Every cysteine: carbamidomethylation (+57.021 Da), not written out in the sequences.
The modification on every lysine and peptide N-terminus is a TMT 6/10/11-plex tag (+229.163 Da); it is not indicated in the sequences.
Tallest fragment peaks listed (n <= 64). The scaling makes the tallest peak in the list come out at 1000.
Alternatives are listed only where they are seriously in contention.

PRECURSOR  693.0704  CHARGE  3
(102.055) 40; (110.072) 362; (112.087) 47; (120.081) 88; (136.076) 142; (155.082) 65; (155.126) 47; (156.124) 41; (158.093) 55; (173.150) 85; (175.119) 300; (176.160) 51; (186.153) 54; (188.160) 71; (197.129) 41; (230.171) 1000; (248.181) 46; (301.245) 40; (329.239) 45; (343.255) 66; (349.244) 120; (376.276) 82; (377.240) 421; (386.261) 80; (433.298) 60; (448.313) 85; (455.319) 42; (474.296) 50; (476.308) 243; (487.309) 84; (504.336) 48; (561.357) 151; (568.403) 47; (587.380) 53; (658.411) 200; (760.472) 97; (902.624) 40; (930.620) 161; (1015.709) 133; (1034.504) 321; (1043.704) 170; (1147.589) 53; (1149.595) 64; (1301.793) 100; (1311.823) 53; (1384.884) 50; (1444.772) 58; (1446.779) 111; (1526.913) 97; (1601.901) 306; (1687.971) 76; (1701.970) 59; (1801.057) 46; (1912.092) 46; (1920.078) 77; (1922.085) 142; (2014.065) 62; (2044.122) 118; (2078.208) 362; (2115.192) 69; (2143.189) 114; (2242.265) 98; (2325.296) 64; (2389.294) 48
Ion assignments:
175.12: y1+
1034.50: y9+
1147.59: y10+
1601.90: y12+
377.24: b1+
476.31: b2+
930.62: b4+
1043.70: b5+
1311.82: b8+
1526.91: b10+
158.09: y1-NH3+
349.24: a1+
448.31: a2+
902.62: a4+
1015.71: a5+
568.40: internal PKL
112.09: immonium R-NH3
120.08: immonium F
136.08: immonium Y
230.17: cleaved tag
Peptide call: FVPKLPGNTNVNYR - 0.99
Modified residues: only the fixed ones
Mass error: +0.4 ppm
Bonds covered: 7 of 13
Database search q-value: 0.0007
Source protein: Nucleosome-remodeling factor subunit BPTF (BPTF, Q12830)
Protein positions: 1045-1058
Observed mass: 2076.189 Da
Residues the ladder does not order: P3-K4, P6-N8, T9-N10, V11-Y13

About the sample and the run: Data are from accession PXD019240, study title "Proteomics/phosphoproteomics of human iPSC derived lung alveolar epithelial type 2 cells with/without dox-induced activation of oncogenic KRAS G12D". In terms of species, the sample is from Homo sapiens. Conditions of this sample: strain: iPSC line with NKX2-1 GFP and SFTPC tdTomato reporters; material: iPSC-derived alveolar epithelial type 2 cells; genotype: doxycycline-inducible KRAS G12D in AAVS1; extract: whole proteome; tmt mix: doxycycline vs vehicle. Digestion was done with trypsin. Source instrument: Q Exactive HF-X. Fragment peaks have been charge-reduced to 1+ wherever their charge could be determined.